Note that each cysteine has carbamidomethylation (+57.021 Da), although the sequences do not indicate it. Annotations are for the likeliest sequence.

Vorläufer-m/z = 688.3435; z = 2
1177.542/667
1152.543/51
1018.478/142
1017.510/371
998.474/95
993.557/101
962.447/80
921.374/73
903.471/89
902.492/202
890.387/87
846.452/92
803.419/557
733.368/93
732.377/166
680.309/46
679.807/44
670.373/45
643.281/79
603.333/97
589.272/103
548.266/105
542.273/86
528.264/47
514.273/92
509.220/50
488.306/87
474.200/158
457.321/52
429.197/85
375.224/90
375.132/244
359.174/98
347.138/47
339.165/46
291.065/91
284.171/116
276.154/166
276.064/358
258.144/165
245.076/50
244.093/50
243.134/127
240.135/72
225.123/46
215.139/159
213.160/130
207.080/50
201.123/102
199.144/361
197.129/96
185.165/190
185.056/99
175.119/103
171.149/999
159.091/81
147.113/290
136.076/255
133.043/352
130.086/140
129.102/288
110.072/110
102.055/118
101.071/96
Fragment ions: {"171.149": "a2", "1177.542": "y10", "803.419": "y7", "1017.510": "y9", "199.144": "b2", "276.064": "internal CD", "133.043": "imm(C(cam))", "147.113": "y1", "129.102": "y1-18", "375.132": "internal VCD", "902.492": "y8", "185.165": "internal LV-28", "276.154": "y2", "732.377": "y6", "258.144": "y2-18", "474.200": "b4", "130.086": "y1-17", "213.160": "internal LV", "102.055": "imm(E)", "589.272": "y10^2", "359.174": "b3", "603.333": "y5", "375.224": "y3", "488.306": "y4", "429.197": "internal AEDL", "245.076": "internal ED"}
Match: VVCDVAEDLVEK [very strong]
PTMs: only the fixed ones; Chemical formula: C58H98N14O22S; Precursor error: +1.7 ppm; Share of listed intensity explained: 66%; Cleavages seen: 10 of 11; Taxon: Homo sapiens; Stretches of unproven order: none

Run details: The sample is from Homo sapiens. The spectra were recorded with HCD fragmentation.